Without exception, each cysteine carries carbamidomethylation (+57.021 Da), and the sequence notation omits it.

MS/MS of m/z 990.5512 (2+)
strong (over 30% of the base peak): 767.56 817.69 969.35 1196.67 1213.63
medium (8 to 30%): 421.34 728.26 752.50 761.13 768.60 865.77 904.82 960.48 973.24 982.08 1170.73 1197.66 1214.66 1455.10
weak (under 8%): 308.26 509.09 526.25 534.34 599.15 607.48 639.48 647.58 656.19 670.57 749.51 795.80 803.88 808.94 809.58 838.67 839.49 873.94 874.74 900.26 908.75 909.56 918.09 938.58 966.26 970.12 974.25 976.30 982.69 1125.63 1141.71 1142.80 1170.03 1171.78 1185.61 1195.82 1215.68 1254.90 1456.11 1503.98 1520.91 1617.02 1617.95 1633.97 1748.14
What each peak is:
ion	m/z
b4	526.25
y6	670.57
y13^2	728.26
y7-18	749.51
b13^2	761.13
y7	767.56
y7 M+1	768.60
b14^2	817.69
y8	838.67
y16^2	904.82
b9-17	1125.63
y10	1141.71
b9	1142.80
a10	1185.61
b10-18	1195.82
b10-17	1196.67
b10-17 M+1	1197.66
b10	1213.63
b10 M+1	1214.66
y11	1254.90
y13	1455.10
y13 M+1	1456.11
b13-17	1503.98
b13	1520.91
b14-17	1617.02
b14-17 M+1	1617.95
b14	1633.97
Rank 1: (carb)-ETHDTVIRFAPPLIISK, probability 80%
Measured neutral mass: 1979.088 Da

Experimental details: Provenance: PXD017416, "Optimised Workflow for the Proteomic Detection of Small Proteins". The sample was prepared from Bacillus subtilis subsp. subtilis str. 168. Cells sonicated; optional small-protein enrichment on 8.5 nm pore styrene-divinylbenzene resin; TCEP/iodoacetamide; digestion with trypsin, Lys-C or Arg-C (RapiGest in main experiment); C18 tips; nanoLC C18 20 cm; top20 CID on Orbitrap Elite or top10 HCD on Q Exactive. The sample: strain: 168 trp+; material: cells; extract: Lys-C digest; method: LTQ Orbitrap Elite, CID. The digesting enzyme was trypsin. Fragmentation by CID. Low-resolution MS/MS; allow 0.5 m/z on fragment masses.